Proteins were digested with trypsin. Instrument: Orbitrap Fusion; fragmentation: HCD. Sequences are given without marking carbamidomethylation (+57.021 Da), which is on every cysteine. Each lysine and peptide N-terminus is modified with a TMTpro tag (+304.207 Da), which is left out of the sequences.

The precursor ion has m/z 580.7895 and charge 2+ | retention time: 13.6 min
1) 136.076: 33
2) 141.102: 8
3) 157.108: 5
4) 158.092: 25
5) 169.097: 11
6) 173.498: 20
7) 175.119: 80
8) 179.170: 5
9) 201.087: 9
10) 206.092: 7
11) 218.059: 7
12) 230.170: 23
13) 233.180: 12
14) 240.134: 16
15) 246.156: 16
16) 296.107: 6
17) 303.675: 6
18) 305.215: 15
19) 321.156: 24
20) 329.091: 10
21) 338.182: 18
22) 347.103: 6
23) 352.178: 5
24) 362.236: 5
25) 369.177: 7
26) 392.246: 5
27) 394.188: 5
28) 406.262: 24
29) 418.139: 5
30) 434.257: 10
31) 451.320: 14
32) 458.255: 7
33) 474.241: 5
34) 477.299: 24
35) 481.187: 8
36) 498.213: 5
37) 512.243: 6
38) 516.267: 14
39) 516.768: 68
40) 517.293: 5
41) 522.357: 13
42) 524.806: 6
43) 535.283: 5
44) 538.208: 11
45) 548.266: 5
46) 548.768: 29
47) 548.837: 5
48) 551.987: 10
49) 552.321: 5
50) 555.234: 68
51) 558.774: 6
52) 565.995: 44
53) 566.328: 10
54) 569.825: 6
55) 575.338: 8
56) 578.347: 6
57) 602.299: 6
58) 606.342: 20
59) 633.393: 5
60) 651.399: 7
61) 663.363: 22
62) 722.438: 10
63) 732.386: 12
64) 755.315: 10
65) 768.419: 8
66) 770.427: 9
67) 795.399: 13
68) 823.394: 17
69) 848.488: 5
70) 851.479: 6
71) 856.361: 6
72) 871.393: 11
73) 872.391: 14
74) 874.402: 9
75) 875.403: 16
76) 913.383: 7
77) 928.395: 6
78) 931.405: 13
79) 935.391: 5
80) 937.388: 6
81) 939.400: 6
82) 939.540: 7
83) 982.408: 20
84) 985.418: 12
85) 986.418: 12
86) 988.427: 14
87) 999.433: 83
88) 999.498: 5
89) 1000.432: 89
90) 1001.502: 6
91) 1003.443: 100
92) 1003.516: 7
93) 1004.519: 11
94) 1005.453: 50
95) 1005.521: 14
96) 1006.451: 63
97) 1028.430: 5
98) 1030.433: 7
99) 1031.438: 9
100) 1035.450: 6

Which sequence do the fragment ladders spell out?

The precursor ion (m/z 580.7895, charge 2+) has a neutral mass of 1159.564 Da.

From the C-terminus, the y series, with water plus one proton (19.018) as its origin:
y1 175.119: +156.101 = R
y2 338.182: +163.063 = Y
y3 498.213: +160.031 = C(+57.02)
y4 555.234: +57.021 = G
y6 755.315: +200.081 = tentatively A + E, order unknown
Subtracting the last y ion from MH+: 405.26 = T with the terminal +304.21

b series (read from the N-terminus; start 1.007, a proton):
b1 406.262: +405.255 = T with the terminal +304.21
b2 477.299: +71.037 = A
b3 606.342: +129.043 = E
b4 663.363: +57.021 = G
b5 823.394: +160.031 = C(+57.02)
(MH+ - H2O) less the final b ion: 319.17 = tentatively R + Y, order unknown

Peptide match TAEGCYR; calc. mass 1159.562 Da.

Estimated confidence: 0.99
What each peak is: 136.076 Y immonium, 157.108 y1-H2O, 158.092 y1-NH3, 175.119 y1, 305.215 whole tag, 321.156 y2-NH3, 329.091 EGC-H2O internal, 338.182 y2, 347.103 EGC internal, 406.262 b1, 418.139 AEGC internal, 477.299 b2, 481.187 y3-NH3, 498.213 y3, 538.208 y4-NH3, 555.234 y4, 578.347 a3, 606.342 b3, 663.363 b4, 755.315 y6, 795.399 a5, 823.394 b5